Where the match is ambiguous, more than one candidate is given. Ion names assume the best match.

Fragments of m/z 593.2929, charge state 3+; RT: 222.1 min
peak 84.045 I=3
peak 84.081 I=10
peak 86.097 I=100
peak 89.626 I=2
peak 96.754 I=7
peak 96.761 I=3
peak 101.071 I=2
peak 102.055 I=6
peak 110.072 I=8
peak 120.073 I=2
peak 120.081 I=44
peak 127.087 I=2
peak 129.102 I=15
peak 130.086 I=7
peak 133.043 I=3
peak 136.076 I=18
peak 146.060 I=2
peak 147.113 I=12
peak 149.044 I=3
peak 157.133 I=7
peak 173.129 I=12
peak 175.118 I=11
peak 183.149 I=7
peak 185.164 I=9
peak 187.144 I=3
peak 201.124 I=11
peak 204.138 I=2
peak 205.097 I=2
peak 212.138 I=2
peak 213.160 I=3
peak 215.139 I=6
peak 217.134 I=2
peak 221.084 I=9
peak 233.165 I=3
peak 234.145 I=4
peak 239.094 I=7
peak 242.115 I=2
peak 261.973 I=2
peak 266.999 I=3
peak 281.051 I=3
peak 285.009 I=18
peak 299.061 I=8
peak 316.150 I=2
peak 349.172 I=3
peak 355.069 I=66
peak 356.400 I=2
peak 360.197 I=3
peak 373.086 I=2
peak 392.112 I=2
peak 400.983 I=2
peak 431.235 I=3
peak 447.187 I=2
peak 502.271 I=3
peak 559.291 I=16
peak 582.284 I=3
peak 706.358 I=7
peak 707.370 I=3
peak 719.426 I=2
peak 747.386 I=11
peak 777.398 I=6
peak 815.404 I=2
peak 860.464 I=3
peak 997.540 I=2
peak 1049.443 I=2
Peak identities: 84.045 (imm(E-H2O)), 86.097 (imm(L/I)), 101.071 (imm(Q)), 102.055 (a1), 120.081 (imm(F)), 133.043 (imm(C(cam))), 175.118 (y1), 360.197 (y3), 431.235 (y4), 502.271 (y5), 559.291 (y6), 582.284 (b6-H2O), 706.358 (y7), 777.398 (y8)
Peptide candidates:
1) EATLNALC(cam)GAAFGAAGQR [90%]
Theoretical neutral mass: 1776.8577 Da
Mass error: -0.5 ppm
Cleavages seen: 7 of 17
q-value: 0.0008
Protein: methylmalonate-semialdehyde dehydrogenase (CoA acylating) (TRIADDRAFT_36962, B3RL88)
Protein positions: 272-289
Precursor neutral mass: 1776.857 Da
Order taken from the database: E1-A10, G16-Q17

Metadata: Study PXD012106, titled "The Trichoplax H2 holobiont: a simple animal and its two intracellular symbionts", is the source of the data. Biological source: Trichoplax sp. H2. Protease: trypsin. Instrument and fragmentation method: Q Exactive, HCD.